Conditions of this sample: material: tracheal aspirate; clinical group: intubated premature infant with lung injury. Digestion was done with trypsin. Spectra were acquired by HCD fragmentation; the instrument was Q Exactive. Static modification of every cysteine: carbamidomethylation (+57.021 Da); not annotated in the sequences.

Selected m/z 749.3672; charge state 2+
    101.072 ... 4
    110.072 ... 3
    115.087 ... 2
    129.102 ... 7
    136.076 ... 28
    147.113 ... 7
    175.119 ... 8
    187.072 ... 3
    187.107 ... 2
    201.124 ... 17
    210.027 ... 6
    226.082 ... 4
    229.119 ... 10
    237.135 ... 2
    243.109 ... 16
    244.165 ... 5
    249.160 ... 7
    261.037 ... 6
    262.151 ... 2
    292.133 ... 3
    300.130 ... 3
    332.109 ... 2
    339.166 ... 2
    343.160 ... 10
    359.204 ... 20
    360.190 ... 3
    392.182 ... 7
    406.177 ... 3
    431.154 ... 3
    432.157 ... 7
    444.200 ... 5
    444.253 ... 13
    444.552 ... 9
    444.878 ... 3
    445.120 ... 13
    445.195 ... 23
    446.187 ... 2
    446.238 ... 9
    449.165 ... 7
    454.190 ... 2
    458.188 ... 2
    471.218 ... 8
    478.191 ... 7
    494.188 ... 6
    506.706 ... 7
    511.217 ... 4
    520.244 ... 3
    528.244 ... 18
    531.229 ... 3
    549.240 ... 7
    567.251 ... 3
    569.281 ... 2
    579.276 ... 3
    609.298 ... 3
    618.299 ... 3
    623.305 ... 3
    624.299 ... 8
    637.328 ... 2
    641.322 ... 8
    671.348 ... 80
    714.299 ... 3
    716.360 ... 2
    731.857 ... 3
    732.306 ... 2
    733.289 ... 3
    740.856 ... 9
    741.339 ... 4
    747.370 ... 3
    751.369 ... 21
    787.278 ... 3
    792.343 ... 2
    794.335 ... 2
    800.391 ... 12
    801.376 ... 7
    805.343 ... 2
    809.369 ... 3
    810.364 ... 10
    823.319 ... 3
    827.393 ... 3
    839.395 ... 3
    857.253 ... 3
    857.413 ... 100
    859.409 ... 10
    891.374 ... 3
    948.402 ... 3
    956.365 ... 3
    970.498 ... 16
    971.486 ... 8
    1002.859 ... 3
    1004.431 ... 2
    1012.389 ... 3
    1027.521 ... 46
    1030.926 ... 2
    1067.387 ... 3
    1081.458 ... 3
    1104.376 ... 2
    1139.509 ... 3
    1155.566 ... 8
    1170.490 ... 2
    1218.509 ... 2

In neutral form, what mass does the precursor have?
Neutral mass = 2 × (m/z − 1.00728) = 1496.720 Da.

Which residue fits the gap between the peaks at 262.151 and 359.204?
Between the peaks lies a gap of 97.053, matching proline (P), for which the residue mass is 97.053.

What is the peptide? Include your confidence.
- DLNQGIGEPQSPSR: 99%

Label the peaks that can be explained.
m/z 101.072: imm Q
m/z 175.119: y1
m/z 187.072: internal-GE
m/z 201.124: a2
m/z 229.119: b2
m/z 243.109: internal-NQ
m/z 262.151: y2
m/z 300.130: internal-NQG
m/z 343.160: b3
m/z 359.204: y3
m/z 392.182: y7-NH3 2+
m/z 446.238: y4
m/z 454.190: b4-NH3
m/z 471.218: b4
m/z 511.217: b5-NH3
m/z 528.244: b5
m/z 569.281: y11-H2O 2+
m/z 624.299: b6-NH3
m/z 641.322: b6
m/z 671.348: y6
m/z 740.856: p-NH3 2+
m/z 800.391: y7
m/z 810.364: b8-NH3
m/z 827.393: b8
m/z 839.395: y8-H2O
m/z 857.413: y8
m/z 970.498: y9
m/z 1027.521: y10
m/z 1155.566: y11

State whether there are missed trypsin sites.
It has none.